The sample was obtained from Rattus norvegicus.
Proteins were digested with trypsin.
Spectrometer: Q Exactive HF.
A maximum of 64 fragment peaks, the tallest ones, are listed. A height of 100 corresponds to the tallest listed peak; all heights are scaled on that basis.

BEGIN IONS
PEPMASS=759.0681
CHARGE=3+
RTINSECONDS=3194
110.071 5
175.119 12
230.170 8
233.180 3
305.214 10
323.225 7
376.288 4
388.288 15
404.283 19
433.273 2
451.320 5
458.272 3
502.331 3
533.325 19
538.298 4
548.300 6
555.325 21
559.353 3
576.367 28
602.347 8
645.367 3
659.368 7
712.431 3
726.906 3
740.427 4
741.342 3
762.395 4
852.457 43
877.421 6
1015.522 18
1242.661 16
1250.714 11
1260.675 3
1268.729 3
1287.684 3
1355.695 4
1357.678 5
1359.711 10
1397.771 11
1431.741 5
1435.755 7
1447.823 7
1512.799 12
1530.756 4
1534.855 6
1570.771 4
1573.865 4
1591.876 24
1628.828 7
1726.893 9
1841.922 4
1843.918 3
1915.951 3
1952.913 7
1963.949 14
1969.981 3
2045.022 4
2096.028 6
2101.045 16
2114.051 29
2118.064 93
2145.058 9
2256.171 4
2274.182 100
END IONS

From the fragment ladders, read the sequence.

The precursor ion at m/z 759.0681 carries charge 3+, so its neutral mass is 2274.182 Da.

y series (read from the C-terminus; start 19.018, water plus a proton):
y1 175.119: +156.101 = R
y? 458.272: +283.153 = unidentified residues
y? 555.325: +97.053 = P
y? 852.457: +297.132 = unidentified residues
y? 1015.522: +163.065 = Y
y? 1447.823: +432.301 = K(+304.21)
y? 1534.855: +87.032 = S
y? 1591.876: +57.021 = G
Spacing between the final y ion and MH+: 683.31 = unidentified residues

b-ion series, N-terminus onward, starting at 1.007 (a proton):
b1 404.283: +403.276 = V with the terminal +304.21
b2 533.325: +129.042 = E
b? 741.342: +208.017 = unidentified residues
b? 1260.675: +519.333 = a gap, perhaps K(+304.21) + S

b 533.325 plus y 1591.876 differs from the neutral mass plus two protons by 151.00 = C(+47.98)

From these steps alone: [TMTpro]-VEC[Trioxidation]GSK[TMTpro]Y{297.132}P{283.153}R.

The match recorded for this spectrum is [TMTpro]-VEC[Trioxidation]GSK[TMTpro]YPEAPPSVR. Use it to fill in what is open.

Gap 297.132 -> PEA (297.132)
Gap 283.153 -> PSV (283.153)
Peptide mass: 2274.181 Da (calculated).

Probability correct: 90%
Interpreted peaks: 852.457 (y(8)); 1591.876 (y(12)); 555.325 (y(5)); 404.283 (b(1)); 533.325 (b(2)); 1015.522 (y(9)); 1242.661 (b(6)-H2O); 175.119 (y(1)); 305.214 (whole tag); 1447.823 (y(10)); 1534.855 (y(11)); 538.298 (y(5)-NH3); 376.288 (a(1)); 740.427 (int. GSK[TMTpro]Y); 1573.865 (y(12)-H2O); 1260.675 (b(6)); 458.272 (y(4)); 741.342 (b(4))